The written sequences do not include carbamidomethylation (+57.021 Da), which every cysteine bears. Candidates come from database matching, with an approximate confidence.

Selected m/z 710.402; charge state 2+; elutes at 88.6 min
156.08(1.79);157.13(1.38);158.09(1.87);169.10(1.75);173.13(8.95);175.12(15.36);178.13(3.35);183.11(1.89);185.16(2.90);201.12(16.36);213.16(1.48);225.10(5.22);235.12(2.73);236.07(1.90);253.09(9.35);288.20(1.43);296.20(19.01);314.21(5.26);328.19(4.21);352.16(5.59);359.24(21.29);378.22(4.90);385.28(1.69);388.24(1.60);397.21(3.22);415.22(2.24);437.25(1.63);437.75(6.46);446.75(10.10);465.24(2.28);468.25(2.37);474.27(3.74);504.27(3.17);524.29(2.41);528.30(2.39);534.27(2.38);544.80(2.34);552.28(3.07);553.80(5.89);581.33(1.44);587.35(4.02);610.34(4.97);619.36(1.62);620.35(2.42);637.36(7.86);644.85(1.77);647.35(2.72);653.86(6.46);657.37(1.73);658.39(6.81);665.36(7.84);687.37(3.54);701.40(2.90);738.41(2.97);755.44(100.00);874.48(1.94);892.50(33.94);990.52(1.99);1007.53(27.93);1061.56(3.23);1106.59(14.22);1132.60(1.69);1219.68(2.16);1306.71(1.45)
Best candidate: LSIVDHPALDAIR
How sure: confident
Competing matches: -
Monoisotopic mass: 1418.7882 Da
Bonds covered: 12 of 12
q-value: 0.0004
From protein: ABC transporter, periplasmic substrate-binding protein (Rmet_1211, Q1LP29)
Species: Cupriavidus metallidurans
Precursor neutral mass: 1418.789 Da
Cleavage: one end was not made by the enzyme
Fragment assignments: y_1-NH3 = 158.09; internal PA = 169.10; a_2 = 173.13; y_1 = 175.12; b_2-H2O = 183.11; internal IV-CO = 185.16; b_2 = 201.12; internal IV = 213.16; internal DH-CO = 225.10; internal HP = 235.12; internal DH = 253.09; y_2 = 288.20; b_3-H2O = 296.20; b_3 = 314.21; internal IVD = 328.19; internal VDH = 352.16; y_3 = 359.24; y_7++ = 378.22; internal PALD = 397.21; internal SIVD = 415.22; y_8-H2O++ = 437.75; y_8++ = 446.75; internal IVDH = 465.24; internal PALDA = 468.25; y_4 = 474.27; y_9++ = 504.27; b_5 = 528.30; y_10-H2O++ = 544.80; y_10++ = 553.80; internal PALDAI = 581.33; y_5 = 587.35; y_11++ = 610.34; a_6 = 637.36; y_12-H2O++ = 644.85; b_6-H2O = 647.35; y_12++ = 653.86; y_6 = 658.39; b_6 = 665.36; parent-H2O++ = 701.40; y_7-NH3 = 738.41; y_7 = 755.44; y_8-H2O = 874.48; y_8 = 892.50; y_9 = 1007.53; b_10 = 1061.56; y_10 = 1106.59; b_11 = 1132.60; y_11 = 1219.68; y_12 = 1306.71

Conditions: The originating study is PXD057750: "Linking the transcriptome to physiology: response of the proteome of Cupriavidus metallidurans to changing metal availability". Sample from Cupriavidus metallidurans CH34. Recorded for this sample: medium: Tris-buffered mineral salt medium with sodium gluconate. Digested with trypsin. Recorded with HCD fragmentation (instrument: Orbitrap Exploris 480).